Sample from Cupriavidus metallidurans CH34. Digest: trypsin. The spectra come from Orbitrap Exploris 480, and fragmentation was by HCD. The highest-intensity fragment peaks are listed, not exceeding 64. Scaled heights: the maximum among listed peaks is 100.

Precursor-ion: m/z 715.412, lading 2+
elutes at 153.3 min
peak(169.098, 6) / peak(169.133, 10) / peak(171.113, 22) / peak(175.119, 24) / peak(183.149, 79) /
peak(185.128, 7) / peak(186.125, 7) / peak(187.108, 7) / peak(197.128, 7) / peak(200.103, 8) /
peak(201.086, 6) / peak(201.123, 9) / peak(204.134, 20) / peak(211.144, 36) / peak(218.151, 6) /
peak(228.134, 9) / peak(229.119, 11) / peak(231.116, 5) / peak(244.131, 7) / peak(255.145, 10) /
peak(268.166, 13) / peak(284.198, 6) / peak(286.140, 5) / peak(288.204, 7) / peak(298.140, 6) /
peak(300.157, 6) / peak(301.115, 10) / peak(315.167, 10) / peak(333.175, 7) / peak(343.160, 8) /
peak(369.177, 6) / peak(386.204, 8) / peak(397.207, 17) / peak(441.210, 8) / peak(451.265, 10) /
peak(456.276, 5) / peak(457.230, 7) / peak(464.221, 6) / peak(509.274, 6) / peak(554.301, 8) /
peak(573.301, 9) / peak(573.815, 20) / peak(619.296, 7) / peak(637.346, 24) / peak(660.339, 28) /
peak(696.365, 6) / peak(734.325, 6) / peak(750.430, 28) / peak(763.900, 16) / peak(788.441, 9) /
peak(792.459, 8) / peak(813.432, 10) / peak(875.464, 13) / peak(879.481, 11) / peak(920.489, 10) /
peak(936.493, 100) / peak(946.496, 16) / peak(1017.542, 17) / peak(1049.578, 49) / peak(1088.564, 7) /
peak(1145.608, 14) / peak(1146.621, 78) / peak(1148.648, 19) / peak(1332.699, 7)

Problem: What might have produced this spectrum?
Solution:
1. LGLPLGELWYLR	99%

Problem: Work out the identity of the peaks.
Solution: 171.11 = b2, 175.12 = y1, 268.17 = int(GLP), 284.20 = b3, 288.20 = y2, 300.16 = int(LGE), 397.21 = int(PLGE), 451.27 = y3, 573.82 = y9++, 637.35 = y4, 750.43 = y5, 879.48 = y6, 936.49 = y7, 1049.58 = y8, 1146.62 = y9

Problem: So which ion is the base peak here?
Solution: The ion y7 accounts for m/z 936.493: the last 7 residues (GELWYLR), charge 1+.

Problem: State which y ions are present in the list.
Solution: y1, y2, y3, y4, y5, y6, y7, y8 and y9.

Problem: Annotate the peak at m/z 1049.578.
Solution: Ion y8 is the peak at m/z 1049.578: the last 8 residues (LGELWYLR), charge 1+.